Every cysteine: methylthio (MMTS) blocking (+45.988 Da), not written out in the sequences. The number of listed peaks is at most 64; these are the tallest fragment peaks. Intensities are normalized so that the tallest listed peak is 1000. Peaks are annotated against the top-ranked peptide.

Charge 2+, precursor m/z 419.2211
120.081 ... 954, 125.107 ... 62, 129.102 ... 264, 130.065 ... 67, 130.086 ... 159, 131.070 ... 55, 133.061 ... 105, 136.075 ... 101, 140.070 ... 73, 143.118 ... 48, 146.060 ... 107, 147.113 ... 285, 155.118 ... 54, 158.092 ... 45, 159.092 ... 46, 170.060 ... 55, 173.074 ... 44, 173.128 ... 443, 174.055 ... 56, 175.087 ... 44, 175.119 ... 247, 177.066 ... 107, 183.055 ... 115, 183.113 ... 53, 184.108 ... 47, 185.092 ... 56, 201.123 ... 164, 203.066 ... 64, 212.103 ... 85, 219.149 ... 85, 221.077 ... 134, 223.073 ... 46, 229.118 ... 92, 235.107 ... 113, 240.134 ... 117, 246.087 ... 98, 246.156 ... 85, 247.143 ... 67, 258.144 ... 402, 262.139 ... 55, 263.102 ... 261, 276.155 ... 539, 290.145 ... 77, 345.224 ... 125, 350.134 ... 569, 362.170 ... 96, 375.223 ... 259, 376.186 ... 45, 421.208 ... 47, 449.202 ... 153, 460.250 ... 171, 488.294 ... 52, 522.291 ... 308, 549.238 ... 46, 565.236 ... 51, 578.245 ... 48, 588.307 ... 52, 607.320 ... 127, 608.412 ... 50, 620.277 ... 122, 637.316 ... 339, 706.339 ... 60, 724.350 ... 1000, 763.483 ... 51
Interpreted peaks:
120.081: imm. F
129.102: y1-H2O
130.086: y1-NH3
147.113: y1
173.128: a2
183.113: b2-H2O
201.123: b2
203.066: int SD
219.149: int FV-CO
229.118: int VE
235.107: int DF-CO
247.143: int FV
258.144: y2-H2O
263.102: int DF
276.155: y2
350.134: int SDF
362.170: int DFV
375.223: y3
376.186: int FVE
449.202: int SDFV
522.291: y4
637.316: y5
706.339: y6-H2O
724.350: y6
Rank 1: LSDFVEK
Confidence in the match: 99%
Competing matches: n/a
Calculated monoisotopic mass: 836.4280 Da
Precursor neutral mass: 836.428 Da

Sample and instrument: The sample analysed here came from Marchantia polymorpha. Protease for the digest: trypsin. Acquisition details: instrument Orbitrap Exploris 480, fragmentation HCD.